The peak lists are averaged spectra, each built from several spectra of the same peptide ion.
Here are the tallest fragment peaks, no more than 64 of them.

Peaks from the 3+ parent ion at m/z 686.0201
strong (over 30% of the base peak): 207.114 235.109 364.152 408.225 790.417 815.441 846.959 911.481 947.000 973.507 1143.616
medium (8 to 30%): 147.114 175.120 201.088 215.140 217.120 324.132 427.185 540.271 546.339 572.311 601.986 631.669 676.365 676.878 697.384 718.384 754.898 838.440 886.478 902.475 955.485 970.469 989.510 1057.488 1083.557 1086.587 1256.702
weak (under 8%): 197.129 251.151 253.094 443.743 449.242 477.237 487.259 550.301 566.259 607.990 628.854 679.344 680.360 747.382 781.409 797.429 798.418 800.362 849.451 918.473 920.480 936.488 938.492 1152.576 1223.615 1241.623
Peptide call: YAEIADHLGLSAPGDRTAAK
Posterior probability: 99%
Modified residues: none
Elemental formula: C89H142N26O30
Calculated mass: 2055.0385 Da
Peaks accounted for:
147.114 y1
201.088 AE internal
207.114 a2
235.109 b2
251.151 HL internal
253.094 DH internal
324.132 ADH internal
364.152 b3
408.225 y8++
443.743 y9++
449.242 a4
477.237 b4
487.259 y10++
546.339 y5
572.311 y12++
607.990 y18+++
628.854 y13++
631.669 y19+++
697.384 y14++
718.384 y7
754.898 y15++
781.409 y16-H2O++
790.417 y16++
797.429 y8-H2O
798.418 y8-NH3
800.362 b7
815.441 y8
838.440 y17-NH3++
846.959 y17++
886.478 y9
902.475 y18-H2O++
911.481 y18++
938.492 y19-NH3++
947.000 y19++
955.485 b19++
970.469 b9
973.507 y10
1083.557 b10
1086.587 y11
1143.616 y12
1152.576 b11-H2O
1223.615 b12-H2O
1241.623 b12
1256.702 y13

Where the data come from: organism=Escherichia coli. Ion dissociation was performed by HCD.